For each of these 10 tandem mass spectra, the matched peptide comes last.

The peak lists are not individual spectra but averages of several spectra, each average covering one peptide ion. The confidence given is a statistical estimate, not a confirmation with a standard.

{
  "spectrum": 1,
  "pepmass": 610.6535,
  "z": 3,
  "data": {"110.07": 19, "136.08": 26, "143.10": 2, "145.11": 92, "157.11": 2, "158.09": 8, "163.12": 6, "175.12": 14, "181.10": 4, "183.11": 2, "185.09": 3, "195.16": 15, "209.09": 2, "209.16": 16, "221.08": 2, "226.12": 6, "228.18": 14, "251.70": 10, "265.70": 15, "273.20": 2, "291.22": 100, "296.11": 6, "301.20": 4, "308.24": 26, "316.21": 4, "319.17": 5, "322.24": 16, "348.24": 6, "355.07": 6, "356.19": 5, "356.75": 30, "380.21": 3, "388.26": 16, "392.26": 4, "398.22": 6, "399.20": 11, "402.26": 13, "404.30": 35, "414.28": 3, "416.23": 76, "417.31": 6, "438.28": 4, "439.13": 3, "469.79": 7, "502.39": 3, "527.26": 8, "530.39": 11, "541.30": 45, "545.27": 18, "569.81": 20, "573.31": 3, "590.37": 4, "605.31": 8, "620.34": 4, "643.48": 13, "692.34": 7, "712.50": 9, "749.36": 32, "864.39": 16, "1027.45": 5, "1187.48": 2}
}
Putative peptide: [iTRAQ4plex]-K[iTRAQ4plex]LIC[Carbamidomethyl]YDGFEPSGR, secure
Calculated monoisotopic mass: 1828.9385 Da
What each peak is:
m/z 175.12: y1
m/z 319.17: y3
m/z 416.23: y4
m/z 545.27: y5
m/z 692.34: y6
m/z 749.36: y7
m/z 864.39: y8
m/z 1027.45: y9
m/z 1187.48: y10
m/z 417.31: b1
m/z 209.16: b1^2
m/z 530.39: b2
m/z 265.70: b2^2
m/z 643.48: b3
m/z 322.24: b3^2
m/z 402.26: b4^2
m/z 541.30: b6^2
m/z 569.81: b7^2
m/z 157.11: y1-H2O
m/z 158.09: y1-NH3
m/z 398.22: y4-H2O
m/z 399.20: y4-NH3
m/z 527.26: y5-H2O
m/z 502.39: a2
m/z 185.09: internal-PS
m/z 439.13: internal-C[Carbamidomethyl]YD
m/z 136.08: Y immonium
m/z 145.11: whole tag

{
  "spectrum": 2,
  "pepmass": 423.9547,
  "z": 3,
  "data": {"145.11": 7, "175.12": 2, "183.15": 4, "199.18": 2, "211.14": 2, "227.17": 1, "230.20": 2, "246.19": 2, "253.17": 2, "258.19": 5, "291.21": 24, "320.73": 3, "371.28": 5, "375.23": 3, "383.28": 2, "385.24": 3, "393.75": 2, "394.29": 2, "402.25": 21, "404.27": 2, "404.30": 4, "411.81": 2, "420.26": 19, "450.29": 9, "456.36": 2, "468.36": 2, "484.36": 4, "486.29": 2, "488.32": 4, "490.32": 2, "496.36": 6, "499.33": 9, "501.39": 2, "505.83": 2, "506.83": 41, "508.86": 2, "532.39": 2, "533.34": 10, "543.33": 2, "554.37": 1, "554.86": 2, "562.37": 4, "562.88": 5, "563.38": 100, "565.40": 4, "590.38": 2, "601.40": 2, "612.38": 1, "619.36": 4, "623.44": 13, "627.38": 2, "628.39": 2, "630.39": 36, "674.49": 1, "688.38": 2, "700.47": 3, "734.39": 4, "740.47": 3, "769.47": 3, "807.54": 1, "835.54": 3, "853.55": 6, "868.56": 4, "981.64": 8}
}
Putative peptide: [iTRAQ4plex]-LILRPIEK[iTRAQ4plex], secure
Calculated monoisotopic mass: 1268.8424 Da | Source protein: Eukaryotic translation initiation factor 2-alpha kinase PK4 (PK4, C6KTB8)
What each peak is:
m/z 291.21: y1
m/z 420.26: y2
m/z 533.34: y3
m/z 630.39: y4
m/z 393.75: y5^2
m/z 450.29: y6^2
m/z 506.83: y7^2
m/z 258.19: b1
m/z 371.28: b2
m/z 484.36: b3
m/z 320.73: b4^2
m/z 490.32: b7^2
m/z 402.25: y2-H2O
m/z 612.38: y4-H2O
m/z 769.47: y5-NH3
m/z 385.24: y5-NH3^2
m/z 623.44: b4-NH3
m/z 230.20: a1
m/z 456.36: a3
m/z 183.15: internal-PI-CO
m/z 199.18: internal-IL-CO
m/z 211.14: internal-PI
m/z 227.17: internal-IL
m/z 383.28: internal-ILR
m/z 145.11: whole tag

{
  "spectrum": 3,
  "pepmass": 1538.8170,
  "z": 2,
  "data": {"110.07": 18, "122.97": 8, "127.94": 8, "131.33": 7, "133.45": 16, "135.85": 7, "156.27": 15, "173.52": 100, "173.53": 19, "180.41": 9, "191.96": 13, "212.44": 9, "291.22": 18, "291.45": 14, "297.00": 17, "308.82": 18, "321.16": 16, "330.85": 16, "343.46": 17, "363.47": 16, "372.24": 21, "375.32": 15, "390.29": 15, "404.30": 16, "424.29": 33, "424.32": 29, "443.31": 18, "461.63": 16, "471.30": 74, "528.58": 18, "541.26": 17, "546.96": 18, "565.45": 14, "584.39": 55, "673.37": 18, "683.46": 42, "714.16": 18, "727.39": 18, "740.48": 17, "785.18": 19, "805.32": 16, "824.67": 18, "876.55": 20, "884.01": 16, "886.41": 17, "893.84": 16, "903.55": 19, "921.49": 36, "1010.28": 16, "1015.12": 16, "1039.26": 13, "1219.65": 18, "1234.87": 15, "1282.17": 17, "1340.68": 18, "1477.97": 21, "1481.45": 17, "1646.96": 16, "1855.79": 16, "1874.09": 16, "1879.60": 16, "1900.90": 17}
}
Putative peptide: [iTRAQ4plex]-LNVLVGYVEQVEIHPDADTLYC[Carbamidomethyl]LK[iTRAQ4plex], probable
Calculated monoisotopic mass: 3075.6194 Da
What each peak is:
m/z 291.22: y1
m/z 404.30: y2
m/z 727.39: y4
m/z 372.24: b2
m/z 471.30: b3
m/z 584.39: b4
m/z 683.46: b5
m/z 740.48: b6
m/z 903.55: b7
m/z 443.31: a3
m/z 110.07: H immonium

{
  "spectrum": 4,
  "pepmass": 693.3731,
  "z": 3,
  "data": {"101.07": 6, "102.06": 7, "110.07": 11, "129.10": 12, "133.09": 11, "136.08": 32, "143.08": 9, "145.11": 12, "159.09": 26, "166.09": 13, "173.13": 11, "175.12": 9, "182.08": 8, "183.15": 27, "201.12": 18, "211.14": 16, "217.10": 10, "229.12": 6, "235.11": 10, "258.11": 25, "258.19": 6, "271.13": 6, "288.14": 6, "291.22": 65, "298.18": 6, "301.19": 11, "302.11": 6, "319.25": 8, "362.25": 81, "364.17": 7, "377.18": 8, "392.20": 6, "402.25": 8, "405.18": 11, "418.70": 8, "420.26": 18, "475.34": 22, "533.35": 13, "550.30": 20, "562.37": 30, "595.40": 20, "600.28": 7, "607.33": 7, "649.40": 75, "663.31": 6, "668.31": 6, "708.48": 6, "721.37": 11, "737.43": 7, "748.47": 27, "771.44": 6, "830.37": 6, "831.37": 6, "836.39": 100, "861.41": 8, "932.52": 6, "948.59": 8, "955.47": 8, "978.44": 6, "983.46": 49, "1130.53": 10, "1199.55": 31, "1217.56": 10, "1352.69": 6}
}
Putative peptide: [iTRAQ4plex]-LYEGNDFFSLVSSIAK[iTRAQ4plex], secure
Calculated monoisotopic mass: 2077.0975 Da
What each peak is:
m/z 291.22: y1
m/z 362.25: y2
m/z 475.34: y3
m/z 562.37: y4
m/z 649.40: y5
m/z 748.47: y6
m/z 948.59: y8
m/z 258.19: b1
m/z 550.30: b3
m/z 607.33: b4
m/z 721.37: b5
m/z 836.39: b6
m/z 983.46: b7
m/z 1130.53: b8
m/z 1217.56: b9
m/z 1199.55: b9-H2O
m/z 955.47: a7
m/z 173.13: internal-SL-CO
m/z 201.12: internal-SL
m/z 217.10: internal-FS-H2O
m/z 235.11: internal-FS
m/z 102.06: E immonium
m/z 136.08: Y immonium
m/z 145.11: whole tag

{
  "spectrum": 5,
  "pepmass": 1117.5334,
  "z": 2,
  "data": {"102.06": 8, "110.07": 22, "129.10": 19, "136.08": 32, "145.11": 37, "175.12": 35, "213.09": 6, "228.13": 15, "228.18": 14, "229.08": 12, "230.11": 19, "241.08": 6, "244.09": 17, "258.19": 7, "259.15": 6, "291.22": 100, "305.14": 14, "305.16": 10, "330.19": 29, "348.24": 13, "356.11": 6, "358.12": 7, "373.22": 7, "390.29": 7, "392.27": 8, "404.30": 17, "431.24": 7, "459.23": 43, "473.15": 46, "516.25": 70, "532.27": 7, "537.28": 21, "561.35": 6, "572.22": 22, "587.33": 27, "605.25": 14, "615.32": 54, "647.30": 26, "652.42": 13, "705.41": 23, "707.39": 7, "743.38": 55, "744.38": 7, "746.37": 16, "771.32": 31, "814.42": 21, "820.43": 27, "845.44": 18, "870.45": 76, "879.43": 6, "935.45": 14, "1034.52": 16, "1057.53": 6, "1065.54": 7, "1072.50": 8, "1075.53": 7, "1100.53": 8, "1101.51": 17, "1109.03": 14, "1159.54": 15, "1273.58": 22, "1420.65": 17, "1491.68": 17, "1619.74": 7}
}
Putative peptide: [iTRAQ4plex]-GQEGVQAFNSSDYGISQFR, secure
Calculated monoisotopic mass: 2233.0522 Da
What each peak is:
m/z 175.12: y1
m/z 537.28: y4
m/z 707.39: y6
m/z 870.45: y7
m/z 1072.50: y9
m/z 1159.54: y10
m/z 1273.58: y11
m/z 1420.65: y12
m/z 1491.68: y13
m/z 1619.74: y14
m/z 330.19: b2
m/z 459.23: b3
m/z 516.25: b4
m/z 615.32: b5
m/z 743.38: b6
m/z 814.42: b7
m/z 1075.53: b9
m/z 305.16: y2-NH3
m/z 879.43: y16-H2O^2
m/z 1057.53: b9-H2O
m/z 431.24: a3
m/z 587.33: a5
m/z 1109.03: precursor-NH3^2
m/z 228.13: internal-VQ
m/z 102.06: E immonium
m/z 136.08: Y immonium
m/z 145.11: whole tag
m/z 744.38: b6 13C

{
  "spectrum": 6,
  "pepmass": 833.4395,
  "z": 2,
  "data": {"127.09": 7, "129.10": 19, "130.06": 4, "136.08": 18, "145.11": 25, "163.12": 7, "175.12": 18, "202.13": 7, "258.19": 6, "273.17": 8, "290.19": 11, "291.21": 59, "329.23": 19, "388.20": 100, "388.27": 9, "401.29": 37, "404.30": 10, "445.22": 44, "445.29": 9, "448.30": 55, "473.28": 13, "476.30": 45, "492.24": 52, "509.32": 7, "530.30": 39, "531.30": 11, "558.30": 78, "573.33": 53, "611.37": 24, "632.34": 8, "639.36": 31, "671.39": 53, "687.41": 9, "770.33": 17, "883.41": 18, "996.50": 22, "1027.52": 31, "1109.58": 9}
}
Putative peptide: [iTRAQ4plex]-LAFYPNQDGDILR, secure
Calculated monoisotopic mass: 1664.8644 Da
What each peak is:
m/z 175.12: y1
m/z 401.29: y3
m/z 573.33: y5
m/z 1027.52: y9
m/z 258.19: b1
m/z 329.23: b2
m/z 476.30: b3
m/z 639.36: b4
m/z 448.30: a3
m/z 611.37: a4
m/z 136.08: Y immonium
m/z 145.11: whole tag

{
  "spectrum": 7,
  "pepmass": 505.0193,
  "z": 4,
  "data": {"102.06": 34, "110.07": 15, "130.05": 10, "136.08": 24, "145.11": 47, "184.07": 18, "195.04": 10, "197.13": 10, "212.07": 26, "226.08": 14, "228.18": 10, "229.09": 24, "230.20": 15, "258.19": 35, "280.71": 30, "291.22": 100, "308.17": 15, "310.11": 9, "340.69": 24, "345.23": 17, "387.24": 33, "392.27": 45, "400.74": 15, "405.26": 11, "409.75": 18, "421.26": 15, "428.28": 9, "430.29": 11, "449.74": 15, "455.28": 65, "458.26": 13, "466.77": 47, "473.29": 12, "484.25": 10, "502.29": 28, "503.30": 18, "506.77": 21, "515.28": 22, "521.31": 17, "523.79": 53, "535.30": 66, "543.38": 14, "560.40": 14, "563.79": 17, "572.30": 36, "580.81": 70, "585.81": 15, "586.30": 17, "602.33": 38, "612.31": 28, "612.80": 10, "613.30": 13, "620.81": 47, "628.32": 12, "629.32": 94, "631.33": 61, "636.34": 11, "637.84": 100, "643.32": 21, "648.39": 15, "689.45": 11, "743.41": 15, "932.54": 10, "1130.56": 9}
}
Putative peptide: [iTRAQ4plex]-IENELNNNNEELRK[iTRAQ4plex], secure
Calculated monoisotopic mass: 2016.0480 Da
What each peak is:
m/z 291.22: y1
m/z 560.40: y3
m/z 280.71: y3^2
m/z 689.45: y4
m/z 345.23: y4^2
m/z 409.75: y5^2
m/z 932.54: y6
m/z 466.77: y6^2
m/z 523.79: y7^2
m/z 580.81: y8^2
m/z 637.84: y9^2
m/z 258.19: b1
m/z 387.24: b2
m/z 743.41: b5
m/z 430.29: y2-NH3
m/z 543.38: y3-NH3
m/z 400.74: y5-H2O^2
m/z 458.26: y6-NH3^2
m/z 515.28: y7-NH3^2
m/z 572.30: y8-NH3^2
m/z 629.32: y9-NH3^2
m/z 484.25: b3-NH3
m/z 613.30: b4-NH3
m/z 230.20: a1
m/z 473.29: a3
m/z 229.09: internal-NN
m/z 102.06: E immonium
m/z 145.11: whole tag

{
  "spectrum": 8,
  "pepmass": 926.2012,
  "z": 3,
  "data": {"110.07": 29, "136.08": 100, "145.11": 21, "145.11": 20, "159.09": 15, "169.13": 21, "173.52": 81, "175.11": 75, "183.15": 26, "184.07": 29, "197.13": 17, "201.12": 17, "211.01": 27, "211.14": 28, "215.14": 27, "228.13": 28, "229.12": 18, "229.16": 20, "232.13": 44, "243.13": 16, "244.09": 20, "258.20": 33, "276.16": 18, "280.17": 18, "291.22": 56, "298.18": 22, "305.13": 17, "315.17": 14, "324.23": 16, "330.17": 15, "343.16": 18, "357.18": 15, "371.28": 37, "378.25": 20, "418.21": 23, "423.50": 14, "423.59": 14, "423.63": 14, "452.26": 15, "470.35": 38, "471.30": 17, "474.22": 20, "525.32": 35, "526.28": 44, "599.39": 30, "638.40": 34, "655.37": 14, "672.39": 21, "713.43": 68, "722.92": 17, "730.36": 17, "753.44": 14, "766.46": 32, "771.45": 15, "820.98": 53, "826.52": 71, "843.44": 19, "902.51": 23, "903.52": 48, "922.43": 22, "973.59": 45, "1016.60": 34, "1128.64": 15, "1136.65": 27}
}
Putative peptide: [iTRAQ4plex]-IIVENLFYPVTLDVLHQIFSK[iTRAQ4plex], secure
Calculated monoisotopic mass: 2775.5819 Da
What each peak is:
m/z 291.22: y1
m/z 378.25: y2
m/z 525.32: y3
m/z 638.40: y4
m/z 766.46: y5
m/z 903.52: y6
m/z 452.26: y6^2
m/z 1016.60: y7
m/z 722.92: y11^2
m/z 820.98: y13^2
m/z 902.51: y14^2
m/z 258.20: b1
m/z 371.28: b2
m/z 470.35: b3
m/z 599.39: b4
m/z 713.43: b5
m/z 826.52: b6
m/z 973.59: b7
m/z 1136.65: b8
m/z 169.13: internal-PV-CO
m/z 197.13: internal-PV
m/z 201.12: internal-VT
m/z 215.14: internal-TL
m/z 228.13: internal-NL
m/z 229.12: internal-VE
m/z 244.09: internal-EN
m/z 280.17: internal-PVT-H2O
m/z 298.18: internal-PVT
m/z 330.17: internal-TLD
m/z 343.16: internal-VEN
m/z 357.18: internal-ENL
m/z 526.28: internal-HQIF
m/z 110.07: H immonium
m/z 136.08: Y immonium
m/z 145.11: whole tag

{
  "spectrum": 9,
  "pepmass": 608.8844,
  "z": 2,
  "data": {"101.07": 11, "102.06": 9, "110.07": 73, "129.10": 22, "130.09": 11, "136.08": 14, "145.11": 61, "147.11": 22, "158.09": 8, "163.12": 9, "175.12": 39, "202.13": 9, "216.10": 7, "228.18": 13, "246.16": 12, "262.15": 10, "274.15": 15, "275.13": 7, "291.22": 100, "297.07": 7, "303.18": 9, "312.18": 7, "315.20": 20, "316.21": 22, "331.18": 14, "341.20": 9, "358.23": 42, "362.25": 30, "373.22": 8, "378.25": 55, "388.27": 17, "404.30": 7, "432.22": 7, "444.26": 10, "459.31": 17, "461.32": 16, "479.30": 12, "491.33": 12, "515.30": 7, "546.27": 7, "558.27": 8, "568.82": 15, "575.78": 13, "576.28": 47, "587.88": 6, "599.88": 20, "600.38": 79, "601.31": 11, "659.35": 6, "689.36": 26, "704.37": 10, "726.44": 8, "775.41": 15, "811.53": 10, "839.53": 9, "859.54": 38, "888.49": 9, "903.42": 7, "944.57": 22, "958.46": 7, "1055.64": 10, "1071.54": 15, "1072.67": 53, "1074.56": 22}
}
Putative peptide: [iTRAQ4plex]-GRPASLISK[iTRAQ4plex], secure
Calculated monoisotopic mass: 1215.7543 Da
What each peak is:
m/z 291.22: y1
m/z 378.25: y2
m/z 491.33: y3
m/z 859.54: y7
m/z 202.13: b1
m/z 358.23: b2
m/z 726.44: b6
m/z 839.53: b7
m/z 341.20: b2-NH3
m/z 811.53: a7
m/z 599.88: precursor-H2O^2
m/z 600.38: precursor-NH3^2
m/z 145.11: whole tag

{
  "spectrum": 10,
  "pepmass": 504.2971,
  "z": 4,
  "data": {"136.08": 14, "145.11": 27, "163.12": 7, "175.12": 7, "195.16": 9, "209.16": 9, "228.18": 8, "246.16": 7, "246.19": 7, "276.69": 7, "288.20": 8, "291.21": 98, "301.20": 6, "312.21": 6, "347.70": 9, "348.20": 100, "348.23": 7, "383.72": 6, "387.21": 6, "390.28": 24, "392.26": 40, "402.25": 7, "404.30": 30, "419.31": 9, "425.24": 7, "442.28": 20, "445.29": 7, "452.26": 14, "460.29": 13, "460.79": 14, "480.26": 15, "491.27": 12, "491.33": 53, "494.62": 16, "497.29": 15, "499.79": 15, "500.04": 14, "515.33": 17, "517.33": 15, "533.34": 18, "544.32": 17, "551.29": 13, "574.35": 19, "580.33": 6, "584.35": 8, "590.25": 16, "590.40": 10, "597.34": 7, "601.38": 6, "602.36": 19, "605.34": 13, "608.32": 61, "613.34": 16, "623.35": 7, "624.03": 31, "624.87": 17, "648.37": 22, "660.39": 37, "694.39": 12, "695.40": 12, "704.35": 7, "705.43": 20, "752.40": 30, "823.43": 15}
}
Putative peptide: [iTRAQ4plex]-K[iTRAQ4plex]YDATNLK[iTRAQ4plex]DELK[iTRAQ4plex], secure
Calculated monoisotopic mass: 2013.1594 Da
What each peak is:
m/z 291.21: y1
m/z 404.30: y2
m/z 533.34: y3
m/z 648.37: y4
m/z 460.79: y5^2
m/z 517.33: y6^2
m/z 574.35: y7^2
m/z 624.87: y8^2
m/z 660.39: y9^2
m/z 209.16: b1^2
m/z 695.40: b3
m/z 348.20: b3^2
m/z 383.72: b4^2
m/z 491.27: b6^2
m/z 494.62: b9^3
m/z 515.33: y3-H2O
m/z 425.24: b5-H2O^2
m/z 499.79: precursor-H2O^4
m/z 500.04: precursor-NH3^4
m/z 601.38: internal-TNLK[iTRAQ4plex]
m/z 136.08: Y immonium
m/z 145.11: whole tag

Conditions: Source species: Plasmodium falciparum. Acquired with HCD fragmentation.